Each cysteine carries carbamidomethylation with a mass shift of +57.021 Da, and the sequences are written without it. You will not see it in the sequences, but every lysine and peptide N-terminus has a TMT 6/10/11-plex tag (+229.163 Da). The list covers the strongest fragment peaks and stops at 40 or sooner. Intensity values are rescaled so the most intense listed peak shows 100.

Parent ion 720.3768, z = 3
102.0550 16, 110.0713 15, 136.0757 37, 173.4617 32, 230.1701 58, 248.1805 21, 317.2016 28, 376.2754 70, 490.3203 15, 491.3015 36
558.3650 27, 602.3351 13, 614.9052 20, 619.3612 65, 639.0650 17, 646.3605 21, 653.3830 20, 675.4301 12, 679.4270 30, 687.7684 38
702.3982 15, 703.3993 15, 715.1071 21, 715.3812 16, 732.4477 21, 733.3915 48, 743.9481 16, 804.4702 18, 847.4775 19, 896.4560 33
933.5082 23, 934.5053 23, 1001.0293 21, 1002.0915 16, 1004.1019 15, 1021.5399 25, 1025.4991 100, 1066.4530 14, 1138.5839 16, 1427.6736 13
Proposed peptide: SLSESYELSSDLQDK (near certain)
PTMs: only the fixed ones | Theoretical neutral mass: 2158.1047 Da | Mass error: +1.8 ppm | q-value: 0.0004 | Source protein: IQ motif and SEC7 domain-containing protein 1 (IQSEC1, Q6DN90) | Order taken from the database: L2-E4
Interpreted peaks:
- 1025.50: b7
- 376.28: y1
- 619.36: y3
- 230.17: intact tag
- 733.39: b5
- 136.08: imm Y
- 491.30: y2
- 896.46: b6
- 317.20: b1
- 1021.54: y7
- 934.51: y6
- 646.36: b4
- 732.45: y4
- 847.48: y5
- 1138.58: b8
- 102.06: imm E
- 715.38: b5-18
- 602.34: y3-17
- 1427.67: b11

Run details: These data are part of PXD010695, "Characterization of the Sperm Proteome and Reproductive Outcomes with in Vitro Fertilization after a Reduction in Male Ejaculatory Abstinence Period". The sample comes from Homo sapiens. Recorded for this sample: material: sperm from semen; clinical group: normal. Digest: trypsin. Instrument = Orbitrap Fusion; fragmentation = HCD.